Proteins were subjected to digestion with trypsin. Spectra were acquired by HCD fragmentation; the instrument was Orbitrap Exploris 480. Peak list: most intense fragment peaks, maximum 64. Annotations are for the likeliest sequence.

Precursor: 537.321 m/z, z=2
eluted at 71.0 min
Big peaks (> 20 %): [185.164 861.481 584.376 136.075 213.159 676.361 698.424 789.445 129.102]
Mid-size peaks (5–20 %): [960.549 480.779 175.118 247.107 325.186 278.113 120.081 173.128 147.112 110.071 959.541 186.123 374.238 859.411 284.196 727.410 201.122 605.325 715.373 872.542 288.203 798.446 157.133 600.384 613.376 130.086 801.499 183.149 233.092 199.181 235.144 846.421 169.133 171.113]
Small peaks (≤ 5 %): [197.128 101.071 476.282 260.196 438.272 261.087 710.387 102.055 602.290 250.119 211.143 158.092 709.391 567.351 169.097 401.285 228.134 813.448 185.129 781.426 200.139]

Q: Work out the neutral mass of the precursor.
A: (m/z − 1.00728) × 2 = 1072.627 Da.

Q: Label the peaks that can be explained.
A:
129.10,y1-H2O
130.09,y1-NH3
136.08,Y immonium
147.11,y1
183.15,int PL-CO
185.16,a2
200.14,int LN-CO
211.14,int PL
213.16,b2
228.13,int LN
250.12,int YN-CO
260.20,y2
278.11,int YN
325.19,int NPL
374.24,y3
438.27,int PLNI
480.78,y8 2+
567.35,y5-NH3
584.38,y5
698.42,y6
861.48,y7
960.55,y8

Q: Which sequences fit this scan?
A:
  LVYNPLNIK: 99%
Probably co-isolated: IGILAESLTR (2+, m/z 536.82): b2 171.11, y1 175.12, b3 284.20, y4 476.28, y5 605.33, y6 676.36, y7 789.45